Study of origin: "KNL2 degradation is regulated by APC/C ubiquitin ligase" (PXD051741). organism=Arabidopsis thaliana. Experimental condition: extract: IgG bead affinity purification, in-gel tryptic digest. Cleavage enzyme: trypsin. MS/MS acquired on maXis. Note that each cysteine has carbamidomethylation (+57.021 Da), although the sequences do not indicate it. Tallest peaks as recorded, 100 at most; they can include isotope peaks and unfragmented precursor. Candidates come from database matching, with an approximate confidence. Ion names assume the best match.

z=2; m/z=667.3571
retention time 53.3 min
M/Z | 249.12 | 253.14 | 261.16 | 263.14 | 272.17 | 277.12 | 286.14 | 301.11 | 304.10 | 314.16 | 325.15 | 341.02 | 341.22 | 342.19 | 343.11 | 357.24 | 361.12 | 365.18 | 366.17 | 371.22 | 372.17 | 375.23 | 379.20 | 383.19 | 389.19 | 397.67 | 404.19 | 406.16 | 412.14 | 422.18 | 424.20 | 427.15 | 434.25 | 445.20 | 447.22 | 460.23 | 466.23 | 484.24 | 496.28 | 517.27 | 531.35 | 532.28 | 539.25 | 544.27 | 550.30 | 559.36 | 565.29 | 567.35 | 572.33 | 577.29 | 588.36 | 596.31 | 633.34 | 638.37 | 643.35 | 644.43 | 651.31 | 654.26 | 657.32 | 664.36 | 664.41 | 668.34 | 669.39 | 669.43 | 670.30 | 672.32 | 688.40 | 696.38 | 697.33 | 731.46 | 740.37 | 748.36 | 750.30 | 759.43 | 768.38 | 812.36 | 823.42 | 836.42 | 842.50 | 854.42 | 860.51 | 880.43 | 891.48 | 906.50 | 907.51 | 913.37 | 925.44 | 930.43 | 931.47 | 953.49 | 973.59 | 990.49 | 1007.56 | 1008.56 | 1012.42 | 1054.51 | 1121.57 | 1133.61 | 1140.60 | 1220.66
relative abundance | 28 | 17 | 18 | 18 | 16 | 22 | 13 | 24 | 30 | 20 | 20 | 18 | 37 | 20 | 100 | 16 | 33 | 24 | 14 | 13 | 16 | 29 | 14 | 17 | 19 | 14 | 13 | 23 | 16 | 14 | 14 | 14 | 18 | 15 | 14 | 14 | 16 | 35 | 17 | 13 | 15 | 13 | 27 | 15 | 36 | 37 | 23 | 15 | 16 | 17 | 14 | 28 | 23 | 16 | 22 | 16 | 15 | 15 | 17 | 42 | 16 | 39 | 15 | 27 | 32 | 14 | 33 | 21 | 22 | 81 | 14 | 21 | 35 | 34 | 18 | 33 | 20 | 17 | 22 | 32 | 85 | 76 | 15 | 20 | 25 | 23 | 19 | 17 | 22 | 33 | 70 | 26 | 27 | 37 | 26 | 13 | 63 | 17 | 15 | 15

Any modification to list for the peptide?
No, there is none to report.

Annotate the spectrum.
531.35 y_5, 644.43 y_6 +L, 731.46 y_7 +S, 860.51 y_8 +E, 973.59 y_9 +L, 1133.61 y_10 +C, 361.12 b_3 +EAC, 842.50 y_8-H2O, 343.11 b_3-H2O

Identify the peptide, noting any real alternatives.
EACLESLATVLK
Conf.: 99%
Likely also present: LVGLAPLMGSYGR, charge 2, m/z 667.37; its peaks: 539.25 y_5, 670.30 y_6, 880.43 y_8, 1121.57 y_11